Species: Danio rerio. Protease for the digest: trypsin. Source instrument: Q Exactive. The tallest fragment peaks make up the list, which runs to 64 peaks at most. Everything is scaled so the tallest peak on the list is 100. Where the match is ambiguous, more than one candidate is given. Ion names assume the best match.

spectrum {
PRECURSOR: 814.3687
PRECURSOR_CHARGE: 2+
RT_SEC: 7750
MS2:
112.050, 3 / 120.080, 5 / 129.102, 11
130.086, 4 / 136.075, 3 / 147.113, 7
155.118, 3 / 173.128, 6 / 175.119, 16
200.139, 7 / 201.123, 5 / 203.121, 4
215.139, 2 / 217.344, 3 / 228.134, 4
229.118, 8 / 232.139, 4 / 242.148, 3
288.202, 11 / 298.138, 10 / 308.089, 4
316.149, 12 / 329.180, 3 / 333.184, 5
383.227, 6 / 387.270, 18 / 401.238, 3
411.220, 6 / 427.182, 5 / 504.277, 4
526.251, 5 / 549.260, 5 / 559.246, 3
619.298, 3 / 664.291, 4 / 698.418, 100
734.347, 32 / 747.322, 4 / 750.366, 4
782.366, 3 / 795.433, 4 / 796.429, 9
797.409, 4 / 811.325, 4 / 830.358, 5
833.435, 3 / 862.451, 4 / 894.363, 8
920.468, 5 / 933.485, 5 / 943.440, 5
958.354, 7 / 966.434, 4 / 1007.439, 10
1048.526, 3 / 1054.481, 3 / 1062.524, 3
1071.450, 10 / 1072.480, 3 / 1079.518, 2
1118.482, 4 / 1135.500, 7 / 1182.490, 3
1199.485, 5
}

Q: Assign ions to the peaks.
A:
y1 +R 175.119
y2 +G 232.139
y3 +T 333.184
y5 +SE 549.260
y6 +D 664.291
y7 +M[Oxidation] 811.325
y8 +M[Oxidation] 958.354
y9 +L 1071.450
y10 +Q 1199.485
b2 +ID 229.118
b3 +S 316.149
y7-CH4SO 747.322
y8-CH4SO 894.363
y9-CH4SO 1007.439
y10-CH4SO 1135.500
y10-NH3 1182.490
b3-H2O 298.138
b4-H2O 411.220
a2 201.123
prec-CH4SO 2+ 782.366
int. SIQ 329.180

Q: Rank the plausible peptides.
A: IDSIQLM[Oxidation]M[Oxidation]DSETGR
Chance of being right: 99%

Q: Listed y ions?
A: y1, y2, y3, y5, y6, y7, y8, y9 and y10.

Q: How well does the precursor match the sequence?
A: Since the calculated m/z is 814.3687, the error works out to 0.0 ppm.